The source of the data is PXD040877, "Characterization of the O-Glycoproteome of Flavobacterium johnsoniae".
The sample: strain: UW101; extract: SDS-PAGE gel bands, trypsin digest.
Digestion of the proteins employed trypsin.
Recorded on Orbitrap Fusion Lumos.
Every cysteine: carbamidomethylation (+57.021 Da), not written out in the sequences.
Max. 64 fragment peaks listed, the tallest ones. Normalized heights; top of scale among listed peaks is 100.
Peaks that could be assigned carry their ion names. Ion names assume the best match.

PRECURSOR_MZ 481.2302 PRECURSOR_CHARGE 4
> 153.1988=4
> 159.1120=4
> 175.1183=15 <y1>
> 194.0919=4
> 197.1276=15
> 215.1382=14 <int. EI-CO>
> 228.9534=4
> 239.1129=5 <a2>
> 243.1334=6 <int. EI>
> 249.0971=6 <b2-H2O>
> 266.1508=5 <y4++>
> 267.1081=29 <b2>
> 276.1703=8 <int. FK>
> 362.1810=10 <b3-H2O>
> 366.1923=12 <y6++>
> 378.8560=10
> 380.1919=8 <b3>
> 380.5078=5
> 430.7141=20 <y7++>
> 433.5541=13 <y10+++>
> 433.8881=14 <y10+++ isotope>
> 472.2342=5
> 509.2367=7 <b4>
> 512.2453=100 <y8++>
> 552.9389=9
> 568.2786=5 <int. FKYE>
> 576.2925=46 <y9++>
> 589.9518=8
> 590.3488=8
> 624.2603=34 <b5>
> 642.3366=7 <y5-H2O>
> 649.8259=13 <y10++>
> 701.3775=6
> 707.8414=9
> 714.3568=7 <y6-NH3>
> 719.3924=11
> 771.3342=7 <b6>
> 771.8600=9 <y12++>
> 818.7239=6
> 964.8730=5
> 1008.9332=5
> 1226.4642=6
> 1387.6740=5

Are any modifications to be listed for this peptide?
No modifications to list.

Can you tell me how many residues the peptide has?
The peptide is 15 residues long.

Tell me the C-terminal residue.
Residue: arginine (R).

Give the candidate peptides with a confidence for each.
HEIEDFKYEAERAER
Certainty: firm

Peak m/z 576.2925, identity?
The peak at m/z 576.2925 comes from y9++, that is, the last 9 residues (KYEAERAER), charge 2+.

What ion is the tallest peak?
m/z: 512.2453 | Ion: y8++ | Description: the last 8 residues (YEAERAER), charge 2+

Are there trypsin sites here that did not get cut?
Count: 2. Location: after K7 and R12.

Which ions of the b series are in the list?
b2, b3, b4, b5 and b6.